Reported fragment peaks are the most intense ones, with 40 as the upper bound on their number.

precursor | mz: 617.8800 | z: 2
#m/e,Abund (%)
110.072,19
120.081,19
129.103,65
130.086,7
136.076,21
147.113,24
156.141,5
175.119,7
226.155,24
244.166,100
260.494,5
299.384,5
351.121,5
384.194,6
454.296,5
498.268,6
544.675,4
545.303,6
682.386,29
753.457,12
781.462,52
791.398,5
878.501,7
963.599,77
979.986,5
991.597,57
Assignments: 147.11: y1 | 244.17: y2 | 454.30: y4 | 498.27: b4 | 682.39: b6 | 781.46: b7 | 878.50: b8 | 991.60: b9 | 129.10: y1-H2O | 130.09: y1-NH3 | 226.16: y2-H2O | 753.46: a7 | 963.60: a9
Proposed peptide: (+26.02)-LRSDIAVPIPK
Match confidence: 70%

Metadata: Species of origin: Homo sapiens. The peptides result from digestion with trypsin. The experiment used Q Exactive HF as its mass spectrometer.